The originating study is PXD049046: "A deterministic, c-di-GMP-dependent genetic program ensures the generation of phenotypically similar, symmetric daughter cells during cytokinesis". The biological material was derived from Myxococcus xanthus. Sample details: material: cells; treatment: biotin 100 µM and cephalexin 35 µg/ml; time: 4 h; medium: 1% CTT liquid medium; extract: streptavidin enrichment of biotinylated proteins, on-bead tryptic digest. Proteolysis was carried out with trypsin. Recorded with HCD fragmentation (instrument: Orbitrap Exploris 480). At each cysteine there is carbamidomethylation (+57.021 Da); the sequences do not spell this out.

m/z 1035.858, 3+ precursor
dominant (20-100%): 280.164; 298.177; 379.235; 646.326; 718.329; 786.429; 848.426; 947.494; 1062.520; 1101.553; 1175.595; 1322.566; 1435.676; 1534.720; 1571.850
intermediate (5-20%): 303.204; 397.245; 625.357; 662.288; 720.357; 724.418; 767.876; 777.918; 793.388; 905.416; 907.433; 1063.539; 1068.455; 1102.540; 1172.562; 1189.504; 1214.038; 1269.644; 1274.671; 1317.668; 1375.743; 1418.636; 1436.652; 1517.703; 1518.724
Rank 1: IGM(ox)TQVFNDEGNLVPVTVIDVGTCQVVGK (fairly confident, 90%)
Mods: oxidation on M3; Molecular formula: C134H221N35O45S2; Monoisotopic mass: 3104.5522 Da; Cleavages seen: 13 of 28; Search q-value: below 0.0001; Protein match: Large ribosomal subunit protein uL3 (rplC, Q1D706); Protein positions: 9-37; Taxon: Myxococcus xanthus; Neutral mass: 3104.552 Da; Order not fixed by the main ion series: I1-V6, D9-N12, P15-V16, G22-V26, V27-K29
Peak assignments: {"y3+ +VGK": 303.204, "y8+": 848.426, "y9+ +V": 947.494, "y10+ +D": 1062.520, "y11+ +I": 1175.595, "y12+ +V": 1274.671, "y13+ +T": 1375.743, "y15+ +PV": 1571.850, "y15++": 786.429, "b6+": 646.326, "b7+ +F": 793.388, "b8+ +N": 907.433, "b12+": 1322.566, "b13+ +L": 1435.676, "b14+ +V": 1534.720, "y15-NH3++": 777.918, "b13-NH3+": 1418.636, "b14-NH3+": 1517.703, "internal PVT-H2O": 280.164, "internal PVT": 298.177, "internal VPVT": 397.245, "internal PVTVID": 625.357}